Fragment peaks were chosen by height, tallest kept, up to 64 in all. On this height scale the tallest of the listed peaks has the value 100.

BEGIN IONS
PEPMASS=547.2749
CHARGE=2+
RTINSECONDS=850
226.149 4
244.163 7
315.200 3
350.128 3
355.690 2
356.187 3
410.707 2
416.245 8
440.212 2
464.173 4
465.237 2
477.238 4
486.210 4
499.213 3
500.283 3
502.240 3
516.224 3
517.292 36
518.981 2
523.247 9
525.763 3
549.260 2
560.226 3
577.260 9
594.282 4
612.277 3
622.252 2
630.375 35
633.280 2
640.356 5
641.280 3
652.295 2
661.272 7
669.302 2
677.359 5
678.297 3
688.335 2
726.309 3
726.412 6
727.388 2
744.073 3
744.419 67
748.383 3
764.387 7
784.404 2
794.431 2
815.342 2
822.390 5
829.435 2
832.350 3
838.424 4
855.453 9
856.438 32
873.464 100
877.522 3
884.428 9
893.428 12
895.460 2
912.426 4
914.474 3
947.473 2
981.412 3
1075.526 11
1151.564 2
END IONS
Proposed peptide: GYENLTTAPK - 99%
Formula: C48H76N12O17
Share of listed intensity explained: 67%
Bonds covered: 7 of 9
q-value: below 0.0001
Protein's organism: Periconia digitata
Order taken from the database: G1-Y2, P9-K10
Identified fragments:
244.163  y2 +PK
315.200  y3 +A
416.245  y4 +T
517.292  y5 +T
630.375  y6 +L
744.419  y7 +N
873.464  y8 +E
350.128  b3 +GYE
464.173  b4 +N
577.260  b5 +L
678.297  b6 +T
726.412  y7-H2O
727.388  y7-NH3
855.453  y8-H2O
856.438  y8-NH3
560.226  b5-NH3
661.272  b6-NH3
549.260  a5

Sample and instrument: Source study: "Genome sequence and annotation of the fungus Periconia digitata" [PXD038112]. The sample is from Periconia digitata. The sample: strain: Y3 (CNCM I-4278); material: mycelium. Digested with trypsin. Mass spectrometer used: timsTOF Pro.